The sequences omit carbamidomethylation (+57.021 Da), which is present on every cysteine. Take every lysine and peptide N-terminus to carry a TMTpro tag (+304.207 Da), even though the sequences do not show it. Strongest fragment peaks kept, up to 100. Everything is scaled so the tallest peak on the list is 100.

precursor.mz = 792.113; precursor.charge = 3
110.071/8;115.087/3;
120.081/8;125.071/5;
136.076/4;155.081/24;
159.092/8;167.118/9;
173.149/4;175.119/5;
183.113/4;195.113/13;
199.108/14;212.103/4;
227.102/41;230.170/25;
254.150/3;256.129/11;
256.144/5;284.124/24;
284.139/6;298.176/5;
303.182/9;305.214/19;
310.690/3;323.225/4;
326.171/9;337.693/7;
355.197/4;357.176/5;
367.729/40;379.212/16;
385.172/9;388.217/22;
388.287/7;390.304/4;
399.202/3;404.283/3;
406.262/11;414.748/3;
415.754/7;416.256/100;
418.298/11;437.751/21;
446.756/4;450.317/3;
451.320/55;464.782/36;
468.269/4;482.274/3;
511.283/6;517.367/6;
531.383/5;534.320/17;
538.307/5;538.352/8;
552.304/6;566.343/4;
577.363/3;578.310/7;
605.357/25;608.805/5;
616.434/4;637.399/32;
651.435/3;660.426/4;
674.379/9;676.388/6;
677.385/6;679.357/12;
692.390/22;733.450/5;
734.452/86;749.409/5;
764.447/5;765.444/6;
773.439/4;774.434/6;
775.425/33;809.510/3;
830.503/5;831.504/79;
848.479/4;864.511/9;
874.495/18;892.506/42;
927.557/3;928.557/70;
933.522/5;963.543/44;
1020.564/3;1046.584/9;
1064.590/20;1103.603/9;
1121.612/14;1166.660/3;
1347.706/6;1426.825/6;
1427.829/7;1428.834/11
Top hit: TQASTVATGPEVPPPWK (almost certain, 99%)
Modifications: only the fixed ones | Molecular formula: C96[13C]14H174N22[15N]4O31 | Calculated monoisotopic mass: 2373.3189 Da | Matched intensity: 72% | Protein: Titin (TTN, Q8WZ42) | Position in protein: 330-346 | Species: Homo sapiens | Measured neutral mass: 2373.317 Da
Fragment matches: 155.081 (internal-GP), 159.092 (imm W), 167.118 (internal-PP-CO), 195.113 (internal-PP), 199.108 (internal-PE-CO), 227.102 (internal-PE), 256.129 (internal-TGP), 256.144 (internal-PW-CO), 284.124 (internal-GPE), 284.139 (internal-PW), 305.214 (intact tag), 310.690 (y2-NH3++), 326.171 (internal-PEV), 367.729 (y3++), 385.172 (internal-TGPE), 406.262 (b1+), 416.256 (y4++), 451.320 (y1+), 464.782 (y5++), 534.320 (b2+), 577.363 (a3+), 605.357 (b3+), 637.399 (y2+), 674.379 (b4-H2O+), 692.390 (b4+), 734.452 (y3+), 775.425 (b5-H2O+), 831.504 (y4+), 864.511 (a6+), 874.495 (b6-H2O+), 892.506 (b6+), 928.557 (y5+), 963.543 (b7+), 1046.584 (b8-H2O+), 1064.590 (b8+), 1103.603 (b9-H2O+), 1121.612 (b9+), 1347.706 (b11+)

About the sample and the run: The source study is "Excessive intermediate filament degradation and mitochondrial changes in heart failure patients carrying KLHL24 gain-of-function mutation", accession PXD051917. The biological material was derived from Homo sapiens. Cleavage enzyme: trypsin. Spectra were recorded on Orbitrap Exploris 480 using HCD fragmentation.